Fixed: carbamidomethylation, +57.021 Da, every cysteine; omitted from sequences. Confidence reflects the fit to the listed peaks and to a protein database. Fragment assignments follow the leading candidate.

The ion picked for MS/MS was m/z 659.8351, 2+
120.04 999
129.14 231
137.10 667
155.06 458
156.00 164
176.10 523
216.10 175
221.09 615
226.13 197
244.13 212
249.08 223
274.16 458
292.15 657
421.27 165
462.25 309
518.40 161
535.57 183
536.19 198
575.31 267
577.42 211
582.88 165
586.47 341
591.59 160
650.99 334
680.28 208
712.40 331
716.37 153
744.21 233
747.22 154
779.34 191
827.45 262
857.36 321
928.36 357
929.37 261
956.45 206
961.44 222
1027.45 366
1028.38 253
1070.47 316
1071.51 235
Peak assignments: {"y1": 155.06, "y2": 292.15, "y4": 462.25, "y5": 575.31, "y6": 712.40, "y7": 827.45, "y8": 956.45, "y9": 1070.47, "y9²⁺": 536.19, "y10²⁺": 586.47, "b2": 249.08, "b6": 744.21, "b7": 857.36, "b8": 928.36, "b9": 1027.45, "b10²⁺": 582.88, "y1-H2O": 137.10, "y2-H2O": 274.16, "y10-H2O²⁺": 577.42, "a2": 221.09, "precursor-H2O²⁺": 650.99, "b8 M+1": 929.37, "b9 M+1": 1028.38, "y9 M+1": 1071.51}
Likeliest peptide: FTNEDHLAVHK[Label:13C(6)15N(2)] [very high]
Calculated monoisotopic mass: 1317.6557 Da

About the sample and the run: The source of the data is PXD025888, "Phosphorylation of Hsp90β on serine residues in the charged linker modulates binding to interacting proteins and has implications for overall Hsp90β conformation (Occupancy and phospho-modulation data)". The sample was prepared from Homo sapiens. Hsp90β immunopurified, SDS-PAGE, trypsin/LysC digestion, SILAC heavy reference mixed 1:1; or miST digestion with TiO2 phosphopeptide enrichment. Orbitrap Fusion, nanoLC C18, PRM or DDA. The mass spectrometer used for acquisition was Orbitrap Fusion. Fragment m/z values are accurate only to about 0.5.